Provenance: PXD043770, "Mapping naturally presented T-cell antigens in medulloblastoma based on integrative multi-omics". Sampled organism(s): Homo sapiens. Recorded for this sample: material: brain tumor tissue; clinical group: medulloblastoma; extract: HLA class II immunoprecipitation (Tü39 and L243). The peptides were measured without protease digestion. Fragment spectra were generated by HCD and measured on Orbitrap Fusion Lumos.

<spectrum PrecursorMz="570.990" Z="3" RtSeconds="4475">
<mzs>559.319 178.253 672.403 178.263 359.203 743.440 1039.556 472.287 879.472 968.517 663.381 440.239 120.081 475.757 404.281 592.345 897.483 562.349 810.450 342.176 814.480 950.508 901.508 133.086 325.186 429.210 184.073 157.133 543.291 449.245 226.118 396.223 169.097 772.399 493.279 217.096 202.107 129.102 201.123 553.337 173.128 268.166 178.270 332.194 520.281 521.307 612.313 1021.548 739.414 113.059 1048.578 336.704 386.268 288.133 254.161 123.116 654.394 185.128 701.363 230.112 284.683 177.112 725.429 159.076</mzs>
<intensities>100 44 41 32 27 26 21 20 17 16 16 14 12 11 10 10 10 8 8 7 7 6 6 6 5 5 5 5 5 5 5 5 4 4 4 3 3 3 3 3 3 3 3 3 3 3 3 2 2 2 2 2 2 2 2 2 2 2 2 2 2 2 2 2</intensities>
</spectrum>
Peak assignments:
m/z 359.203: y(3)
m/z 472.287: y(4)
m/z 559.319: y(5)
m/z 672.403: y(6)
m/z 336.704: y(6)^2+
m/z 743.440: y(7)
m/z 814.480: y(8)
m/z 901.508: y(9)
m/z 1048.578: y(10)
m/z 169.097: b(2)
m/z 268.166: b(3)
m/z 493.279: b(5)
m/z 592.345: b(6)
m/z 663.381: b(7)
m/z 810.450: b(8)
m/z 897.483: b(9)
m/z 968.517: b(10)
m/z 1039.556: b(11)
m/z 342.176: y(3)-NH3
m/z 654.394: y(6)-H2O
m/z 725.429: y(7)-H2O
m/z 879.472: b(9)-H2O
m/z 950.508: b(10)-H2O
m/z 1021.548: b(11)-H2O
m/z 157.133: int AL-CO
m/z 159.076: int SA
m/z 173.128: int LS-CO
m/z 185.128: int AL
m/z 201.123: int LS
m/z 226.118: int PQ
m/z 230.112: int SAA
m/z 254.161: int PR
m/z 325.186: int VPQ
m/z 396.223: int PQVA
m/z 521.307: int PVPQV
m/z 543.291: int PQVAF
m/z 120.081: imm(F)
Putative peptide: APVPQVAFSAALSLPRS
P(correct): 99%
Modifications: none | Formula: C78H127N21O22 | Calculated mass: 1709.9465 Da | Explained intensity: 69% | From protein: EMILIN-1 (EMILIN1, Q9Y6C2) | Observed mass: 1709.948 Da | Stretches of unproven order: A1-P2, P4-Q5, P15-S17